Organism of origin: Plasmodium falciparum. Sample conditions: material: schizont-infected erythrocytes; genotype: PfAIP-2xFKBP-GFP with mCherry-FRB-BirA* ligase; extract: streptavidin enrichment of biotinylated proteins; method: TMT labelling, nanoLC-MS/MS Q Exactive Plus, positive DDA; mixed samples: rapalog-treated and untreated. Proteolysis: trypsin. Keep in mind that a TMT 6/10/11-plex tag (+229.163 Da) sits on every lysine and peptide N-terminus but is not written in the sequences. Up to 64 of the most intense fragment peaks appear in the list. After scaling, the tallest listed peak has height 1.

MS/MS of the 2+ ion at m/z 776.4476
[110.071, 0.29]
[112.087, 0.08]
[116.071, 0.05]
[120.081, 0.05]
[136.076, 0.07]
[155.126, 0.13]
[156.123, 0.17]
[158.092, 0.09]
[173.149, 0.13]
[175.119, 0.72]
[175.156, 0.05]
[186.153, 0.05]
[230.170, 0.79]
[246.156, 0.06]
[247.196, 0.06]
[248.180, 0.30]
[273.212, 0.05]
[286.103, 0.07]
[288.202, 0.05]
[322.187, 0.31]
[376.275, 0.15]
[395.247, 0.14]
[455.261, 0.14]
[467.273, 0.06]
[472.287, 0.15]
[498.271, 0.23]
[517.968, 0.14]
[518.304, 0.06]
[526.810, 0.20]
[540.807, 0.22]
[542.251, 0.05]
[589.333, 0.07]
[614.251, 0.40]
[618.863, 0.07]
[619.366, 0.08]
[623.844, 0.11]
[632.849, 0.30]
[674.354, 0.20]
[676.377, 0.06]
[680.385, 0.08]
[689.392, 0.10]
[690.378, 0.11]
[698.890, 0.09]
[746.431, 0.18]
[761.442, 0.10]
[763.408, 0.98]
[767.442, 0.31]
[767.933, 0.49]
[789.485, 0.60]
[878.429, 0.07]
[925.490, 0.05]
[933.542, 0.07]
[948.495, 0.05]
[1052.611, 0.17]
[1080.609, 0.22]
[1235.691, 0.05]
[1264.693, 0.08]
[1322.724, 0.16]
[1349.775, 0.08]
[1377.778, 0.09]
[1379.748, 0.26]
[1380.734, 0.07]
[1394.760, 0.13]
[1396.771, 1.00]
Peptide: SKDSGFPSIR (confidence 0.99)
PTMs: only the fixed ones | Theoretical neutral mass: 1550.8822 Da | Cleavages seen: 9 of 9 | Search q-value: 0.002 | Protein's organism: Plasmodium falciparum | Observed mass: 1550.881 Da
Interpreted peaks: y1 at 175.119, y2 at 288.202, y4 at 472.287, y6 at 676.377, y7 at 763.408, y8 at 878.429, y9 at 1235.691, b3 at 789.485, b5 at 933.542, b5^2 at 467.273, b6 at 1080.609, b6^2 at 540.807, b7^2 at 589.333, b8 at 1264.693, b8^2 at 632.849, b9 at 1377.778, b9^2 at 689.392, y1-NH3 at 158.092, y4-NH3 at 455.261, b8-H2O^2 at 623.844, b9-H2O^2 at 680.385, a6 at 1052.611, a9 at 1349.775, precursor-H2O^2 at 767.442, precursor-NH3^2 at 767.933, R-NH3 immonium at 112.087, F immonium at 120.081, cleaved tag at 230.170